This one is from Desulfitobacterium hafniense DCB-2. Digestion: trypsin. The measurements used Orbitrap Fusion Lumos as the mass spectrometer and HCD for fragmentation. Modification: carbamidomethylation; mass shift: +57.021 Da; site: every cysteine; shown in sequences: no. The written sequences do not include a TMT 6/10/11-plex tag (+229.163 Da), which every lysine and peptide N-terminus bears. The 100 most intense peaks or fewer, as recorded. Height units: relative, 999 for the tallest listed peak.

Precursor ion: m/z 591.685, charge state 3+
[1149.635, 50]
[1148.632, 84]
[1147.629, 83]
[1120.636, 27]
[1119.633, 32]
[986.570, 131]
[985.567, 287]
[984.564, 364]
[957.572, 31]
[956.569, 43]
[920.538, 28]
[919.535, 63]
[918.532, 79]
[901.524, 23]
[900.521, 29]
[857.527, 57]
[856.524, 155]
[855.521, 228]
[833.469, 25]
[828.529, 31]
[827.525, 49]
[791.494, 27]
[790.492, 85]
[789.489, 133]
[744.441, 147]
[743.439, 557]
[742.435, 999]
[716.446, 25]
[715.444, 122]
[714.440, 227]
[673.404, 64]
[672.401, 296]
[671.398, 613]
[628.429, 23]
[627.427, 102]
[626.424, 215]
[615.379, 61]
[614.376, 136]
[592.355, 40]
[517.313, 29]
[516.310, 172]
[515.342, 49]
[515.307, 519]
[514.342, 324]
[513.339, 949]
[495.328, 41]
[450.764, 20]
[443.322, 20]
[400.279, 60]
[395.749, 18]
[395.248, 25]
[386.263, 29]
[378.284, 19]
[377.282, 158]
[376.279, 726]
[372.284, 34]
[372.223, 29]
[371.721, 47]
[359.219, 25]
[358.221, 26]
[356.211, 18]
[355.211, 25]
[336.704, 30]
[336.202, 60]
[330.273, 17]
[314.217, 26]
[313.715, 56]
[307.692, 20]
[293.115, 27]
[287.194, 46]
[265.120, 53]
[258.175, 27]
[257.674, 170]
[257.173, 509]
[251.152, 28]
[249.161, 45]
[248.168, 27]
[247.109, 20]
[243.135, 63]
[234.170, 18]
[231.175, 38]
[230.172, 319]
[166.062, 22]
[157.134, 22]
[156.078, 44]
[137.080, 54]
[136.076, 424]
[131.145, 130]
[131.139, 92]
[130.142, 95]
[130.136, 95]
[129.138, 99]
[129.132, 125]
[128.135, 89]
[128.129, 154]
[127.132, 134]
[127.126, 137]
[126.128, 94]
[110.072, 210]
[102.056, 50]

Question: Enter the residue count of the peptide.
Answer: 12 residues.

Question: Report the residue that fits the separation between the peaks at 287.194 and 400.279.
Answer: Delta = 113.085; match: leucine or isoleucine (L/I) (residue mass 113.084).

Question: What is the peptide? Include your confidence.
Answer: GLDVGAIEYIHK
Confidence in the match: secure

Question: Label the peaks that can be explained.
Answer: 742.435: b6, 513.339: y2, 376.279: y1, 671.398: b5, 743.439: b6 M+1, 515.307: b3, 257.173: y2²⁺, 136.076: imm. Y, 984.564: b8, 514.342: y2 M+1, 230.172: intact tag, 672.401: b5 M+1, 985.567: b8 M+1, 855.521: b7, 714.440: a6, 626.424: y3, 110.072: imm. H, 516.310: b3 M+1, 257.674: y2²⁺ M+1, 377.282: y1 M+1, 856.524: b7 M+1, 128.129: reporter, 744.441: b6 M+2, 127.126: reporter, 614.376: b4, 127.132: reporter, 789.489: y4, 986.570: b8 M+2, 131.145: reporter, 129.132: reporter, 715.444: a6 M+1, 627.427: y3 M+1, 129.138: reporter, 130.136: reporter, 130.142: reporter, 126.128: reporter, 131.139: reporter, 128.135: reporter, 790.492: y4 M+1, 1148.632: b9 M+1, 1147.629: b9, 918.532: y5, 673.404: b5 M+2, 919.535: y5 M+1, 243.135: IE internal, 615.379: b4 M+1, 400.279: b2, 857.527: b7 M+2, 313.715: y3²⁺, 137.080: imm. Y M+1, 265.120: EY-CO internal, 1149.635: b9 M+2, 102.056: imm. E, 515.342: y2 M+2, 827.525: a7, 287.194: b1, 956.569: a8, 495.328: y2-H2O, 231.175: intact tag M+1, 372.284: a2, 1119.633: a9, 957.572: a8 M+1, 828.529: a7 M+1, 900.521: y5-H2O, 517.313: b3 M+2, 920.538: y5 M+2, 251.152: IH internal, 1120.636: a9 M+1, 293.115: EY internal, 791.494: y4 M+2, 258.175: y2²⁺ M+2, 314.217: y3²⁺ M+1, 716.446: a6 M+2, 395.248: y4²⁺, 628.429: y3 M+2, 901.524: y5-H2O M+1, 450.764: y5-H2O²⁺, 378.284: y1 M+2, 395.749: y4²⁺ M+1

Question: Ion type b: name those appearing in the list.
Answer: b1, b2, b3, b4, b5, b6, b7, b8 and b9.

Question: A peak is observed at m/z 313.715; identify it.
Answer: The ion observed at m/z 313.715 is y3²⁺. It represents the last 3 residues (IHK), charge 2+.

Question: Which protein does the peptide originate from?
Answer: ABC transporter related (Dhaf_2258, B8FSS8), residues 434 to 445.